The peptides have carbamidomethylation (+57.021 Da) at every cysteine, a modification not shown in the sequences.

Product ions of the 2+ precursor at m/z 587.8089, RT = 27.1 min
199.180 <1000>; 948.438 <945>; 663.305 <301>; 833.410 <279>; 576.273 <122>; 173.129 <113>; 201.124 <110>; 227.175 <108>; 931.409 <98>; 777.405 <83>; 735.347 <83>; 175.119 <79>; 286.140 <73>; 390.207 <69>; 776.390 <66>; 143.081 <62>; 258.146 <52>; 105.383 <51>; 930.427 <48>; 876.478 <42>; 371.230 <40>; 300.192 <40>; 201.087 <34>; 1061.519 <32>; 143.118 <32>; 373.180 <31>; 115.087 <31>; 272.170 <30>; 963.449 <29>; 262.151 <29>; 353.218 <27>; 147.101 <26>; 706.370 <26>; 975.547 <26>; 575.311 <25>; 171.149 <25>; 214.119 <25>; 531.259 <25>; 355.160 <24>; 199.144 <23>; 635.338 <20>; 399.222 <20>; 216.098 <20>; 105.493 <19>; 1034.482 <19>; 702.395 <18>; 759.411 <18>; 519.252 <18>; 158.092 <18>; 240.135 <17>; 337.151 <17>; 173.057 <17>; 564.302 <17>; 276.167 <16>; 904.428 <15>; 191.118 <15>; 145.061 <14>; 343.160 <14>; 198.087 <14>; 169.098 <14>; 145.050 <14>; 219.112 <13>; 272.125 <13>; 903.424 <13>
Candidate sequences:
1. LIN[Deamidated]GLSGENTR (confidence 99%)
Mods: deamidation on N3 | Formula: C48H83N15O19 | Mass error: +3.6 ppm | Bond coverage: 10 of 10 | Order not shown by the fragments: none
Fragment matches: y1 = 175.119 | y2 = 276.167 | y3 = 390.207 | y4 = 519.252 | y5 = 576.273 | y6 = 663.305 | y7 = 776.390 | y8 = 833.410 | y9 = 948.438 | y10 = 1061.519 | y10²⁺ = 531.259 | b2 = 227.175 | b4 = 399.222 | y1-NH3 = 158.092 | y3-NH3 = 373.180 | y9-H2O = 930.427 | y9-NH3 = 931.409 | a2 = 199.180 | a4 = 371.230 | internal SG = 145.061 | internal N[Deamidated]G = 173.057 | internal LS-CO = 173.129 | internal NT-H2O = 198.087 | internal LS = 201.124 | internal NT = 216.098 | internal GLS-H2O = 240.135 | internal GLS = 258.146 | internal IN[Deamidated]G = 286.140

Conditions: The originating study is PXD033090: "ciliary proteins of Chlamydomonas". The sample under study is from Chlamydomonas reinhardtii. Peptides were produced with trypsin as the protease. Instrument and fragmentation method: Q Exactive HF, HCD.